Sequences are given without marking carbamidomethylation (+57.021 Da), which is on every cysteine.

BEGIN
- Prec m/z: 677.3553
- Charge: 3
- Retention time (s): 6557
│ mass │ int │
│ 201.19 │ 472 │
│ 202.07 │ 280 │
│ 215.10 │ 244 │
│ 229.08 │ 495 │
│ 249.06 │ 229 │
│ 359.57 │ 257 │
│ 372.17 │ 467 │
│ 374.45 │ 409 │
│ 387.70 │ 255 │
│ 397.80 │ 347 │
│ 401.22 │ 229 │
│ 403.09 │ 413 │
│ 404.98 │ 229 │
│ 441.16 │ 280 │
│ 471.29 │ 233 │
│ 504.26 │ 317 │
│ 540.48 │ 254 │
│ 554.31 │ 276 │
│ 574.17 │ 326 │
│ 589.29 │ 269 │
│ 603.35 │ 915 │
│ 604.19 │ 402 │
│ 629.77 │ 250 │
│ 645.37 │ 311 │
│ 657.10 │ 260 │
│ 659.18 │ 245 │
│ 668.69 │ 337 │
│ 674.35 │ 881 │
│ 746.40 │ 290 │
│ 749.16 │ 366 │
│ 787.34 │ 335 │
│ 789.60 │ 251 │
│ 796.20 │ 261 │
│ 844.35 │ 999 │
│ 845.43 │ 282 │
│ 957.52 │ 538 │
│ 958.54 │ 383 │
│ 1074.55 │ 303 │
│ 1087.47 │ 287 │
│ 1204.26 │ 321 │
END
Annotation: y3 +IDR at 403.09, y5 +SI at 603.35, y6 +A at 674.35, y7 +L at 787.34, y8 +G at 844.35, y9 +I at 957.52, b2 +DL at 229.08, b4 +LE at 471.29, b15-H2O^2 at 749.16, a2 at 201.19, y5 M+1 at 604.19, y9 M+1 at 958.54
Leading candidate: DLLEEMGGEVIGLASIIDR (0.99)
Modifications: none
Formula: C87H148N22O31S
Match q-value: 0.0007
From protein: Orotate phosphoribosyltransferase (pyrE, D6GQ11)
Position in protein: 128-146
Taxon: Filifactor alocis
Measured neutral mass: 2029.044 Da
Order taken from the database: D1-L2, L3-E4, E5-V10, S15-I16, I17-R19

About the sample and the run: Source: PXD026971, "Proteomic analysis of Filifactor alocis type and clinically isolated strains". Sample species: Filifactor alocis. Sample details: material: cells; medium: fastidious anaerobe agar; time: 3 days; extract: tryptic digest (PreOmics iST). The digest was prepared with trypsin. Measured on Orbitrap Fusion (HCD). The fragment scans are low resolution (about ±0.5 m/z).